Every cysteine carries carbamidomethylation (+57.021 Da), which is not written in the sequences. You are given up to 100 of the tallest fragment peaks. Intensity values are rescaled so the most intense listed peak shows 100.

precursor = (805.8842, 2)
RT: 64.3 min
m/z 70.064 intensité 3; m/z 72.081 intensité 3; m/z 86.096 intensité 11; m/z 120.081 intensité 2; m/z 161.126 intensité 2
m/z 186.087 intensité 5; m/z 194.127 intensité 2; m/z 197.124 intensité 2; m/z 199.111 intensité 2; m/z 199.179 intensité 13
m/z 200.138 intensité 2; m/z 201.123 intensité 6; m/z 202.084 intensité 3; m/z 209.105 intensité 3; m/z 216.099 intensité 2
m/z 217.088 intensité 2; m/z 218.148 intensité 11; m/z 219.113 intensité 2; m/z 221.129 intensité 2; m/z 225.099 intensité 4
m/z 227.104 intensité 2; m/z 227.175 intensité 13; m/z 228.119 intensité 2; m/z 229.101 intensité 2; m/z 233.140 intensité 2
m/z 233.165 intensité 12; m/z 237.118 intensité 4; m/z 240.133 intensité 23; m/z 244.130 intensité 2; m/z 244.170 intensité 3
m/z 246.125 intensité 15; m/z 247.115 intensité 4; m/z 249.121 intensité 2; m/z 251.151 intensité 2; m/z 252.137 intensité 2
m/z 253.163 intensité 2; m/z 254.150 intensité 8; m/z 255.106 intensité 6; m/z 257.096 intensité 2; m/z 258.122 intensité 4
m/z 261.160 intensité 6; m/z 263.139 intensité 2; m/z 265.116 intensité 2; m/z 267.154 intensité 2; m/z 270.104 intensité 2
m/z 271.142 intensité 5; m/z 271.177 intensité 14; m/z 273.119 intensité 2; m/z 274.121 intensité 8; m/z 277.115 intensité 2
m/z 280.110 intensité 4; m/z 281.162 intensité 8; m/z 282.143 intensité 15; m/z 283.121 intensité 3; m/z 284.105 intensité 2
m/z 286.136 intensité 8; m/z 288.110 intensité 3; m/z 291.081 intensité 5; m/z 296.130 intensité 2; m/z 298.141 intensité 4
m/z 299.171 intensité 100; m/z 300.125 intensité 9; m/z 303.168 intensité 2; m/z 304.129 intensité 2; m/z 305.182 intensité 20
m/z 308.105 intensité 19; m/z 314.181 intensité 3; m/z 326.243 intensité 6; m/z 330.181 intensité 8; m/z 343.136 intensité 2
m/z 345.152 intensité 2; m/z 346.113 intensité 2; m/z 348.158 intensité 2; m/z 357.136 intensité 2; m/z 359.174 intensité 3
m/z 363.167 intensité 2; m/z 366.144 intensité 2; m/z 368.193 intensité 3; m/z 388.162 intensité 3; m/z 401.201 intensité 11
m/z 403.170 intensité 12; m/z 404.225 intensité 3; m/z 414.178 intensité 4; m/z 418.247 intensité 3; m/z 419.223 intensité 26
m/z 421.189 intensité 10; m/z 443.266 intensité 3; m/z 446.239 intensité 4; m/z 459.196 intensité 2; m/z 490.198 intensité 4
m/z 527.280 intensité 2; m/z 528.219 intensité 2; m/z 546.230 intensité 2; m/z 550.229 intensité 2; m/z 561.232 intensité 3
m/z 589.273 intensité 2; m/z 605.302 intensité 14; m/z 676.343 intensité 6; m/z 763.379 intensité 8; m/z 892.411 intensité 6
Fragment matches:
- y2, 218.15
- y3, 305.18
- y4, 419.22
- y5, 605.30
- y6, 676.34
- y7, 763.38
- y8, 892.41
- b2, 186.09
- b3, 299.17
- b4, 446.24
- y2-H2O, 200.14
- y2-NH3, 201.12
- b3-H2O, 281.16
- b3-NH3, 282.14
- a3, 271.18
- a4, 418.25
- NS internal, 202.08
- LF-CO internal, 233.17
- CL-CO internal, 246.13
- NSA-H2O internal, 255.11
- AW internal, 258.12
- LF internal, 261.16
- NSA internal, 273.12
- CL internal, 274.12
- FC-CO internal, 280.11
- FC internal, 308.11
- WNS internal, 388.16
- LESA internal, 401.20
- LFC internal, 421.19
- SAWN internal, 459.20
- CLES internal, 490.20
- FCLE internal, 550.23
- immonium L/I, 86.10
- immonium F, 120.08
Potential peptides:
* NALFCLESAWNSAK | 99%
Elemental formula: C71H107N19O22S; Monoisotopic mass: 1609.7559 Da; Precursor error: -1.3 ppm; Share of listed intensity explained: 61%; Cleavages seen: 10 of 13; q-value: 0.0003; Taxon: Felis catus; Precursor neutral mass: 1609.754 Da

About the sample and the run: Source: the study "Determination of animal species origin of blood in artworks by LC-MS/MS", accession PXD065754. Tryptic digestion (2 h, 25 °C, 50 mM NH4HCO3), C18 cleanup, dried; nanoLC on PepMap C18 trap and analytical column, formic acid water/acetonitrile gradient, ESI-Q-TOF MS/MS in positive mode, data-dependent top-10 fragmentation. The sample: extract: tryptic peptide digest. Protein cleavage by trypsin. The mass spectrometer used for acquisition was timsTOF HT.